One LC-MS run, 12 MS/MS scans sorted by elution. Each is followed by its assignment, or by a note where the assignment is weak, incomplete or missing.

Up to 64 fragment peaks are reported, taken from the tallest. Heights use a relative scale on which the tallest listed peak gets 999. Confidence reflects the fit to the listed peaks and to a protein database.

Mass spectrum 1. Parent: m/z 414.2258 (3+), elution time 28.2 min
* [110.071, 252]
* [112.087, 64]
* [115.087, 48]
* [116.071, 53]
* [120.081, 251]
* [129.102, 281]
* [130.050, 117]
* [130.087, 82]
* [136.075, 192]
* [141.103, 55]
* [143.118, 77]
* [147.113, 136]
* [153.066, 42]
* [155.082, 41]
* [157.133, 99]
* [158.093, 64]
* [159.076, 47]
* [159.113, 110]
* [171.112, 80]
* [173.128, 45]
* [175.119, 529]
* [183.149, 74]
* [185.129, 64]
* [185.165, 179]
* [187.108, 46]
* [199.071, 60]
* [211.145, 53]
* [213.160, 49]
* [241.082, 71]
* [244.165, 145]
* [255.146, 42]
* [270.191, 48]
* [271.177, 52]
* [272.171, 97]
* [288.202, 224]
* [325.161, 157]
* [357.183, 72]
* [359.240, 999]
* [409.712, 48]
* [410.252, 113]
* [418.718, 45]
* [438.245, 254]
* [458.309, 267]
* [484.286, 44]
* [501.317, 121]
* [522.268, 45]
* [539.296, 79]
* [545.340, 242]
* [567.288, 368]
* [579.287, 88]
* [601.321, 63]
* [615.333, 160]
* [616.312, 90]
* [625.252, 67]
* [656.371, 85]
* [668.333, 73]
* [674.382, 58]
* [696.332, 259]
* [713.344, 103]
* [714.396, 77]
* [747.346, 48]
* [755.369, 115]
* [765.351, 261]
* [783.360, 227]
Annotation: y1 (175.119), y2 (288.202), y3 (359.240), y4 (458.309), y5 (545.340), y6 (674.382), b3 (325.161), b4 (438.245), b5 (567.288), b6 (696.332), b7 (783.360), y1-NH3 (158.093), y2-H2O (270.191), y2-NH3 (271.177), y6-H2O (656.371), b7-H2O (765.351), a4 (410.252), a5 (539.296), a6 (668.333), a7 (755.369), VA-CO internal (143.118), AL-CO internal (157.133), SV-CO internal (159.113), VA internal (171.112), AL internal (185.129), SV internal (187.108), immonium R-NH3 (112.087)
Peptide call: (-18.01)-EGRLEESVALR (70%)
Observed mass: 1239.656 Da

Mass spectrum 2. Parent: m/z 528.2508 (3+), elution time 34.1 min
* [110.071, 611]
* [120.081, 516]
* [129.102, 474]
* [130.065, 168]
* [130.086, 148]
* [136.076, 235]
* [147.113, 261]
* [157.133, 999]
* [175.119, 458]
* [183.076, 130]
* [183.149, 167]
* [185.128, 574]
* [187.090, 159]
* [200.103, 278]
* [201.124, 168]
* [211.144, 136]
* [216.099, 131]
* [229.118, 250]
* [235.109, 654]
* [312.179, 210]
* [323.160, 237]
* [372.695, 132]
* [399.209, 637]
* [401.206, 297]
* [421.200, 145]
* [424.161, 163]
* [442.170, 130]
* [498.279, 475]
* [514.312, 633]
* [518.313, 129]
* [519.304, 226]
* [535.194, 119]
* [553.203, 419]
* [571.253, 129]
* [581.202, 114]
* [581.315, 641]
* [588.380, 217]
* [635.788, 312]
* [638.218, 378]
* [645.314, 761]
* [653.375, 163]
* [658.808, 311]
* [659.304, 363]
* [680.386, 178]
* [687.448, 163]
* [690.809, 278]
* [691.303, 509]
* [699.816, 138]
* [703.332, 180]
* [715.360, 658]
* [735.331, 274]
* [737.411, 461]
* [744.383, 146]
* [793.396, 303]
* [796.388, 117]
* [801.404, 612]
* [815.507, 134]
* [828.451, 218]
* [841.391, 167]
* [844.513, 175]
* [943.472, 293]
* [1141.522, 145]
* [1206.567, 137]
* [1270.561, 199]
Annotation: y1 (175.119), y2 (312.179), y3 (399.209), y4 (498.279), y5 (645.314), y5++ (323.160), y6 (744.383), y6++ (372.695), y7 (801.404), y7++ (401.206), y10 (1141.522), y11 (1270.561), y11++ (635.788), y12++ (699.816), y13++ (735.331), b2 (185.128), y5-CH4SO (581.315), y6-CH4SO (680.386), y11-CH4SO (1206.567), y12-H2O++ (690.809), y12-NH3++ (691.303), y13-CH4SO++ (703.332), a2 (157.133), AQ internal (200.103), immonium H (110.071)
Peptide call: LAQEN(-17.03)GWGVM(+15.99)VSHR (70%)
Observed mass: 1581.731 Da

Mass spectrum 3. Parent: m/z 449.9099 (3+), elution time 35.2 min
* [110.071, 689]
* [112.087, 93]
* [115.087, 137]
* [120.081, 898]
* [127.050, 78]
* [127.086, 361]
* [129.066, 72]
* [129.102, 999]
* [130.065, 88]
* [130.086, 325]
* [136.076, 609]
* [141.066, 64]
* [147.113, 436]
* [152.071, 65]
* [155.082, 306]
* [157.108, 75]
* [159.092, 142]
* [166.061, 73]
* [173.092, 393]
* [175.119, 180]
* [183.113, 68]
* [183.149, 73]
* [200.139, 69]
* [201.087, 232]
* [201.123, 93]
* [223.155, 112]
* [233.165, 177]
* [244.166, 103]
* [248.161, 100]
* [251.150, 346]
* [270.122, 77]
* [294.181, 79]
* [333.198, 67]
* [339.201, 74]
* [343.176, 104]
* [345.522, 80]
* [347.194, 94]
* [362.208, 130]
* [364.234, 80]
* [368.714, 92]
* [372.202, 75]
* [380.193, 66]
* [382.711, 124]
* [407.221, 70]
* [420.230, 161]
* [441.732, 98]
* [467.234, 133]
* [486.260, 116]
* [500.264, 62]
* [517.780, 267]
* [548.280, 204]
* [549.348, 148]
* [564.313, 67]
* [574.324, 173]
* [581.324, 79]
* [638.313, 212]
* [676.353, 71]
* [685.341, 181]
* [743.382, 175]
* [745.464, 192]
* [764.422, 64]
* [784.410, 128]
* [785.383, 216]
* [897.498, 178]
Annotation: y1 (147.113), y2 (248.161), y3 (362.208), y4 (548.280), y5 (685.341), y5++ (343.176), y6 (784.410), y7 (897.498), y8++ (517.780), y8+++ (345.522), y9++ (574.324), b2 (201.087), b5 (564.313), y1-H2O (129.102), y1-NH3 (130.086), a2 (173.092), LHL internal (364.234), ELH internal (380.193), immonium H (110.071), immonium W (159.092)
Peptide call: AELHLVHWNTK (99%)
Share of listed intensity explained: 43%
Observed mass: 1346.708 Da

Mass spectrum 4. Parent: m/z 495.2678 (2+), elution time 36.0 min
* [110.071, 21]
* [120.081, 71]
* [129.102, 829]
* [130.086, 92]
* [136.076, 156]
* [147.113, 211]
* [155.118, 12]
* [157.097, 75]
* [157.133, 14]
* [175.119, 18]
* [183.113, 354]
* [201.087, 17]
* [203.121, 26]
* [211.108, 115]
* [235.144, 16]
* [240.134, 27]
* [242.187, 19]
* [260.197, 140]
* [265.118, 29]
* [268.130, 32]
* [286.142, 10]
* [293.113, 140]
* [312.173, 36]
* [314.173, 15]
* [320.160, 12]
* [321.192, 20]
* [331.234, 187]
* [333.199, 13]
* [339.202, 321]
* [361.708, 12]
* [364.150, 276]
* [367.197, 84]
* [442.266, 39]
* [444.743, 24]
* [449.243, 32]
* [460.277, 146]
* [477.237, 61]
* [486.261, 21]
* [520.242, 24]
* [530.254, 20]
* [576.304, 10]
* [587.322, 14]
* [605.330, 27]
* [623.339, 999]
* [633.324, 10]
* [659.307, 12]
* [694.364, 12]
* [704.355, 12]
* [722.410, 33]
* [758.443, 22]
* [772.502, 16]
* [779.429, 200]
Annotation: y1 (147.113), y2 (260.197), y3 (331.234), y4 (460.277), y5 (623.339), y5++ (312.173), y6 (722.410), y6++ (361.708), y7 (779.429), b2 (211.108), b3 (268.130), b4 (367.197), b6 (659.307), y1-H2O (129.102), y1-NH3 (130.086), y2-H2O (242.187), y4-H2O (442.266), y5-H2O (605.330), a2 (183.113), a3 (240.134), a4 (339.202), p-H2O++ (486.261), VG internal (157.097), EA internal (201.087), YE-CO internal (265.118), YE internal (293.113), EAL internal (314.173), GVY internal (320.160), YEA internal (364.150), YEAL internal (477.237), immonium Y (136.076)
Peptide call: (-18.01)-EVGVYEALK (75%)
Observed mass: 988.521 Da

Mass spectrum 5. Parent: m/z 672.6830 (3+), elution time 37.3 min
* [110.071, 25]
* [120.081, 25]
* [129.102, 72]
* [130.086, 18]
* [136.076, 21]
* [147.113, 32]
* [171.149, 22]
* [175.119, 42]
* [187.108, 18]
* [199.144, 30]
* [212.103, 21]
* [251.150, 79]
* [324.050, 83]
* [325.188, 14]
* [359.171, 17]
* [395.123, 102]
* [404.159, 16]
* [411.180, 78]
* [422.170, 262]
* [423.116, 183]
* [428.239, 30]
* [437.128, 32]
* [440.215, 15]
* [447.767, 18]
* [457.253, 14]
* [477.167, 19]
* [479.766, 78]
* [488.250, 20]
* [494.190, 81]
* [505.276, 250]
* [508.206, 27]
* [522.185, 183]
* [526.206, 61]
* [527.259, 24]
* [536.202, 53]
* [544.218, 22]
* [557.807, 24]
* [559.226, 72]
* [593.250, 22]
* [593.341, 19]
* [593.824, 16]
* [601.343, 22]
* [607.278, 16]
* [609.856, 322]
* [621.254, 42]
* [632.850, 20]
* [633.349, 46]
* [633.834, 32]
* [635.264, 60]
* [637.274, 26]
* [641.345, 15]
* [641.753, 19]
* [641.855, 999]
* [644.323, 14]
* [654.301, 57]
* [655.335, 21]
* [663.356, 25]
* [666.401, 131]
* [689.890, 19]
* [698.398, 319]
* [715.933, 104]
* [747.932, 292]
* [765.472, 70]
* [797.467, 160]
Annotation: y1 (175.119), y8++ (479.766), y10++ (557.807), y12++ (641.855), y13++ (698.398), y14++ (747.932), y15++ (797.467), b3 (324.050), b4 (423.116), b5 (522.185), b6 (621.254), y12-H2O++ (632.850), y13-NH3++ (689.890), a4 (395.123), a5 (494.190), VV-CO internal (171.149), VV internal (199.144), PAGV internal (325.188)
Peptide call: GC(+47.98)DVVVIPAGVPRKP(+15.99)GMTR (50%); or GC(+47.98)DVVVIPAGVPRKPGM(+15.99)TR (35%)
These differ only in where the modification sits.
Observed mass: 2015.027 Da

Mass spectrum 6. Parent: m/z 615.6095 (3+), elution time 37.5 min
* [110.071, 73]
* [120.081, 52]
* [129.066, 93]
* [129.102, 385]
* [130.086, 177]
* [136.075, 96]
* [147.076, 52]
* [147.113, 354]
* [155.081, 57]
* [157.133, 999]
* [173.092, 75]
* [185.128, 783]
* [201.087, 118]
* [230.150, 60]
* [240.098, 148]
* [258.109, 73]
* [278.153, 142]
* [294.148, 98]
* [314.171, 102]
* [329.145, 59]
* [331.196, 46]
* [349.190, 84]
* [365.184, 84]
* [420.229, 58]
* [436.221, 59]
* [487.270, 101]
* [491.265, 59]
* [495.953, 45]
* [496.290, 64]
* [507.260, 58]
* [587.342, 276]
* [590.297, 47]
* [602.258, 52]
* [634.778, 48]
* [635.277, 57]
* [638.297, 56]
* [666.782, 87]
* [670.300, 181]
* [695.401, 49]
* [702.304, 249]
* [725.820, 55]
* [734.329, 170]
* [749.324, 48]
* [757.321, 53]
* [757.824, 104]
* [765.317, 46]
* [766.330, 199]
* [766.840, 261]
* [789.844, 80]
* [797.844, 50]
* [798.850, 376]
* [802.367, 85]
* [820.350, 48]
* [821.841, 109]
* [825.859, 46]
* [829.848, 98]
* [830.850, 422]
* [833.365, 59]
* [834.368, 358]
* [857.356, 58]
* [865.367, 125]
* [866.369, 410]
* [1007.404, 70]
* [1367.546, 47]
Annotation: y1 (147.113), y2 (278.153), y3 (349.190), y4 (436.221), y5 (507.260), y10++ (602.258), y11++ (666.782), y12++ (702.304), y13++ (766.330), y14++ (830.850), y15++ (866.369), b2 (185.128), b3 (314.171), y1-H2O (129.102), y1-NH3 (130.086), y6-CH4SO (590.297), y8-CH4SO (820.350), y11-CH4SO++ (634.778), y12-CH4SO++ (670.300), y13-CH4SO++ (734.329), y13-H2O++ (757.321), y14-CH4SO++ (798.850), y14-H2O++ (821.841), y15-CH4SO++ (834.368), y15-H2O++ (857.356), a2 (157.133), AE-CO internal (173.092), AE internal (201.087), EQ-H2O internal (240.098), EQ internal (258.109), AEQ internal (329.145), immonium Y (136.075), y11-CH4SO++ 13C (635.277)
Peptide call: LAEQAERYDDM(+15.99)ASAMK (70%); or LAEQAERYDDM(+31.99)AAAMK (20%)
The fragments do not clearly separate these candidates.
Observed mass: 1843.807 Da

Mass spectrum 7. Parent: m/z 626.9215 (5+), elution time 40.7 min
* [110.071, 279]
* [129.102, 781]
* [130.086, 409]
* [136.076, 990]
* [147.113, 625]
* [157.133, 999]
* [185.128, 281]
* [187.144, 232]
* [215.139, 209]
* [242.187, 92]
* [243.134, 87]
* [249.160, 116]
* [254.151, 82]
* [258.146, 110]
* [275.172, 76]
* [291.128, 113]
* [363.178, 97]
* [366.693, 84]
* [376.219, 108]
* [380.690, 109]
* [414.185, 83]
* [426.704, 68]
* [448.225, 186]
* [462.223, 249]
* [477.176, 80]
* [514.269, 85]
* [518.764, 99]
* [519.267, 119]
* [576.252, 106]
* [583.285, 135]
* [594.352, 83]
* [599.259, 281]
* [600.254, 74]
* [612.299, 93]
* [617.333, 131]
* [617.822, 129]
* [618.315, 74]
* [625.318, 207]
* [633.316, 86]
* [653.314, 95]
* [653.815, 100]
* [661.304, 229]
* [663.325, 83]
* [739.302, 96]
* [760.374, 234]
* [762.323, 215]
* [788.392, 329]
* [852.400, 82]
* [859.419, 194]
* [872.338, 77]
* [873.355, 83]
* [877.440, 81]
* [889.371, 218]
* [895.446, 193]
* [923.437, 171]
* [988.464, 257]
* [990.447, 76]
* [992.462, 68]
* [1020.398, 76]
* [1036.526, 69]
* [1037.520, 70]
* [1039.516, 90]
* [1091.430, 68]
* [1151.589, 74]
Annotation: y1 (147.113), y8 (895.446), y8++ (448.225), b2 (185.128), b6 (661.304), b7 (760.374), b7++ (380.690), b8 (923.437), b8++ (462.223), b9 (1036.526), b9++ (518.764), b10++ (583.285), y1-H2O (129.102), y1-NH3 (130.086), y2-H2O (242.187), y19-NH3++ (1039.516), b3-H2O (254.151), b12-H2O++ (653.314), a2 (157.133), TL-CO internal (187.144), TL internal (215.139), LE internal (243.134), immonium H (110.071), immonium Y (136.076), b9++ 13C (519.267), b12-H2O++ 13C (653.815), b9 13C (1037.520)
Peptide call: ALSDHHVYLEGTLLKPNM(+15.99)VTP(+15.99)GHAC(+57.02)PIK (30%)
Observed mass: 3129.571 Da

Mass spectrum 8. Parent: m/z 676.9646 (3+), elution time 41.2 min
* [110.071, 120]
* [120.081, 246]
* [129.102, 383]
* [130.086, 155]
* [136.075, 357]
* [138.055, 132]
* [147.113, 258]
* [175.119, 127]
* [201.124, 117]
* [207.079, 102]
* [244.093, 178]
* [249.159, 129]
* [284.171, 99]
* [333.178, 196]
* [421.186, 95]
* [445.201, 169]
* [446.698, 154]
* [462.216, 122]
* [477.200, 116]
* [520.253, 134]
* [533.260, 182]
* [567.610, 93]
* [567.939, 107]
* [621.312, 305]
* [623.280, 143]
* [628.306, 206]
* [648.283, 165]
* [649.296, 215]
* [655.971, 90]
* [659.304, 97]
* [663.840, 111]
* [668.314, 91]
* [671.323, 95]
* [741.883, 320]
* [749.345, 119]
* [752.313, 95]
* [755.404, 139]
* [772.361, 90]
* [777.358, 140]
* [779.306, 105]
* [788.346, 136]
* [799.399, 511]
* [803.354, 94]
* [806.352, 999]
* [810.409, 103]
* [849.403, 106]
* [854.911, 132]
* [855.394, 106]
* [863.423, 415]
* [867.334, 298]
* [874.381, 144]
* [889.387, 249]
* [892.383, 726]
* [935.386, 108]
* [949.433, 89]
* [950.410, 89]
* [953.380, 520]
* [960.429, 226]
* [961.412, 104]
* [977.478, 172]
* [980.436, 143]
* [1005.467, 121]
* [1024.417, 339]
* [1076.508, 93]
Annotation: y1 (147.113), y3 (333.178), y4 (462.216), y5 (533.260), y6 (648.283), y7 (749.345), y8 (806.352), y9 (953.380), y9++ (477.200), y10 (1024.417), b3 (421.186), b4 (520.253), b5 (649.296), b6 (777.358), b7 (892.383), b7++ (446.698), b8 (1005.467), b9 (1076.508), y1-H2O (129.102), y1-NH3 (130.086), y4-NH3 (445.201), y8-H2O (788.346), y9-CH4SO (889.387), y9-H2O (935.386), y10-CH4SO (960.429), b7-H2O (874.381), a8 (977.478), QD internal (244.093)
Peptide call: LC(+47.98)RVEQDLAM(+15.99)GTDAEGEK (85%)
Share of listed intensity explained: 54%
Source protein: Syntaxin-binding protein 1 (STXBP1, P61764)
Location: 365-382
Organism: Homo sapiens
Observed mass: 2027.872 Da

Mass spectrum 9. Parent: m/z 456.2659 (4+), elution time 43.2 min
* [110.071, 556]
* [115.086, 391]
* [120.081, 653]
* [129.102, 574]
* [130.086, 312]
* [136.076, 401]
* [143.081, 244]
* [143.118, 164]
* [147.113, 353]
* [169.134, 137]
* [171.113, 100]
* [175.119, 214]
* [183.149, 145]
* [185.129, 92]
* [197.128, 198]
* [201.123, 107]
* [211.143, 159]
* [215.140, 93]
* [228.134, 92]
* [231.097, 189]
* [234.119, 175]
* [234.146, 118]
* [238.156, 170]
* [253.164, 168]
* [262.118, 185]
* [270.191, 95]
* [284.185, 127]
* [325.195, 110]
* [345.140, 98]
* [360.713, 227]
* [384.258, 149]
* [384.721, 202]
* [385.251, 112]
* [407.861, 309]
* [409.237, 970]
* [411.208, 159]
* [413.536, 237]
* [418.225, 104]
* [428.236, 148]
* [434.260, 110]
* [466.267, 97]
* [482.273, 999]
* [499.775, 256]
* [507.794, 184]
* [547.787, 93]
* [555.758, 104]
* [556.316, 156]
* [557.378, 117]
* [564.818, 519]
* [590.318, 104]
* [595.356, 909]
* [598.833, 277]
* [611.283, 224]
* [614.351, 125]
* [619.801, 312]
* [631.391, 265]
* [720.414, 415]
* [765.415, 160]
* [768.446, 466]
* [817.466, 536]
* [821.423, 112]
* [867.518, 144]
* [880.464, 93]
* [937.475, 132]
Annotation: y1 (147.113), y5 (631.391), y6 (768.446), y6++ (384.721), y7 (867.518), y7++ (434.260), y8++ (507.794), y9++ (564.818), y10++ (614.351), b2 (270.191), b4 (482.273), b5 (595.356), y1-H2O (129.102), y1-NH3 (130.086), b2-NH3 (253.164), b3-H2O++ (175.119), immonium H (110.071), immonium F (120.081)
Peptide call: IRPDIVNFVHTNLRK (99%)
Share of listed intensity explained: 43%
Observed mass: 1821.034 Da

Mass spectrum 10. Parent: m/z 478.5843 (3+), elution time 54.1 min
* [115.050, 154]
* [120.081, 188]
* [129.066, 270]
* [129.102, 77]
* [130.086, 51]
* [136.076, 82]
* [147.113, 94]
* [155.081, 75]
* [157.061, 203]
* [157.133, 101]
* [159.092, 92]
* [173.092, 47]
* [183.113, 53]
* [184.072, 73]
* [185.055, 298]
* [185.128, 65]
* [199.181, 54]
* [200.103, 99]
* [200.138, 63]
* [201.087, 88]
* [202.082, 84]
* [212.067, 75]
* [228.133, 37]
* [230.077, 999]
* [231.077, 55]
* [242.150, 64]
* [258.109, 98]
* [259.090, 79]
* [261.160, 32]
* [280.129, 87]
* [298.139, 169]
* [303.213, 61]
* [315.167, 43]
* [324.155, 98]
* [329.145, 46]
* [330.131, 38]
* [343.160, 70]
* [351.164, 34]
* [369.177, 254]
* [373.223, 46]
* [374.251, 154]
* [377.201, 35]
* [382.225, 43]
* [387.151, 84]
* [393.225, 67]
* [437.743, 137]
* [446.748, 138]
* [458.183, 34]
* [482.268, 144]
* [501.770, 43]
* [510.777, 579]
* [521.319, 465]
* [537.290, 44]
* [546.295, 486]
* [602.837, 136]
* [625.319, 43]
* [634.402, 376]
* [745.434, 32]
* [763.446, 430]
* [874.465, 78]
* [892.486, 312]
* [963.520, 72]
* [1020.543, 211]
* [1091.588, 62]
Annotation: y1 (147.113), y2 (303.213), y3 (374.251), y4 (521.319), y4++ (261.160), y5 (634.402), y6 (763.446), y6++ (382.225), y7 (892.486), y7++ (446.748), y8 (963.520), y8++ (482.268), y9 (1020.543), y9++ (510.777), y10 (1091.588), y10++ (546.295), y11++ (602.837), b2 (230.077), b3 (343.160), y1-H2O (129.102), y1-NH3 (130.086), y6-H2O (745.434), y6-H2O++ (373.223), y7-H2O++ (437.743), y9-H2O++ (501.770), y10-H2O++ (537.290), b2-H2O (212.067), a2 (202.082), a3 (315.167), AG internal (129.066), LA-CO internal (157.133), AE-CO internal (173.092), LA internal (185.128), AGA internal (200.103), AE internal (201.087), LAG internal (242.150), GAE internal (258.109), EE internal (259.090), AGAE internal (329.145), AEE internal (330.131), GAEE internal (387.151), immonium F (120.081)
Peptide call: NN(+0.98)LAGAEELFARK (55%); or N(+0.98)NLAGAEELFARK (45%)
These differ only in where the modification sits.
Observed mass: 1432.731 Da

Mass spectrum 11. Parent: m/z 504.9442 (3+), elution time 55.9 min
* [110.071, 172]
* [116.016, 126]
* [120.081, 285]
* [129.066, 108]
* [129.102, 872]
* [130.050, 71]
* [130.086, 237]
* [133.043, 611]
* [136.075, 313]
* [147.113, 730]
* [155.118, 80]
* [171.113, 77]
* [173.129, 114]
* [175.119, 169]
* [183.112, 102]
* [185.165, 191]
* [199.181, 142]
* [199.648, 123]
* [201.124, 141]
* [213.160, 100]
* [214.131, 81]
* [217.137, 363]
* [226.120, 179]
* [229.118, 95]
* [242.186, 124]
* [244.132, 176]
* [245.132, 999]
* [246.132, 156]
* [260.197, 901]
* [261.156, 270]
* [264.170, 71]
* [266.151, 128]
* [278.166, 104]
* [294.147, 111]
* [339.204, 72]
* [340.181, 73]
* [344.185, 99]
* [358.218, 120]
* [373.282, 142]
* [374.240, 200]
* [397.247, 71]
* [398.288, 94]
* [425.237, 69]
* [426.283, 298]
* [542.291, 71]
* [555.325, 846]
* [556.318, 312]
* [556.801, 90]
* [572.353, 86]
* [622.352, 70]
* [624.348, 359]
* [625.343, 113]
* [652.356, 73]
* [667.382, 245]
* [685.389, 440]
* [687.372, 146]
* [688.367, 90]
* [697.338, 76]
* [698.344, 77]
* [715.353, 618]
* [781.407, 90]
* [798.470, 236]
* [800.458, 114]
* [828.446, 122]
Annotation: y1 (147.113), y2 (261.156), y3 (374.240), y6 (685.389), y7 (798.470), b2 (214.131), b4 (426.283), b5 (555.325), b5++ (278.166), b6 (715.353), b7 (828.446), y1-H2O (129.102), y1-NH3 (130.086), y2-NH3 (244.132), y6-H2O (667.382), a4 (398.288), LET(-18.01)V internal (425.237), immonium C(cam) (133.043)
Peptide call: GRLVEC(+57.02)LET(-18.01)VLNK (65%); or GRLVEC(+57.02)LE(-18.01)TVLNK (25%)
These differ only in where the modification sits.
Observed mass: 1511.811 Da

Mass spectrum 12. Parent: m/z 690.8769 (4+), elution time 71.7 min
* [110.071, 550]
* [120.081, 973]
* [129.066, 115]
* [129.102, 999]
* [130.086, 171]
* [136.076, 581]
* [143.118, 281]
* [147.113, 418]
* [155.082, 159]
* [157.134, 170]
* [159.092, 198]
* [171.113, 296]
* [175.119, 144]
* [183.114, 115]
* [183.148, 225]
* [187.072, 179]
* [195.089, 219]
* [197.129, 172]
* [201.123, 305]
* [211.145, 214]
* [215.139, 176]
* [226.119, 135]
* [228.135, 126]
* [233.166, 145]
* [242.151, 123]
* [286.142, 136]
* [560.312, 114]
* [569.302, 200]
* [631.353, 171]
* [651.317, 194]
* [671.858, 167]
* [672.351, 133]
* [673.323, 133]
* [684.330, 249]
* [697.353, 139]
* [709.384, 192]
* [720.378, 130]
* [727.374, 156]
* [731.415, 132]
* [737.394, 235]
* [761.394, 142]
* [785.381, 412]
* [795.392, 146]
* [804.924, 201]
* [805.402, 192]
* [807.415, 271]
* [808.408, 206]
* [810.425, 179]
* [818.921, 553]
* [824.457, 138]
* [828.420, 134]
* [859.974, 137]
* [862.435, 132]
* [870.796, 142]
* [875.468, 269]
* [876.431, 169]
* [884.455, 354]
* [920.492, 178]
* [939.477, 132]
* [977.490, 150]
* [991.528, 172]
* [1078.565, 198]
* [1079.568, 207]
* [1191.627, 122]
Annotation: y1 (147.113), y3++ (183.114), y5 (569.302), y6 (684.330), y14++ (804.924), y15++ (862.435), b6 (697.353), b7 (810.425), y1-H2O (129.102), y1-NH3 (130.086), y10-NH3 (1078.565), a2 (201.123), p+++ (920.492), immonium H (110.071), immonium F (120.081), immonium Y (136.076), y10-NH3 13C (1079.568)
Peptide call: DLKPENLILDHRGYAKLVDFGFAK at M+1 (90%)
Share of listed intensity explained: 40%
Observed mass: 2759.478 Da (M+1 peak)

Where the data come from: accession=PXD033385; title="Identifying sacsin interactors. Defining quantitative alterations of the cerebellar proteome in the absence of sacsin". Organisms in this study: Homo sapiens and Mus musculus. Sample details: strain: C57BL/6; material: cerebellum; genotype: Sacs knockout; extract: whole tissue lysate (8 M urea); method: Orbitrap Exploris 480. The proteins had been digested by trypsin. The experiment used HCD for fragmentation.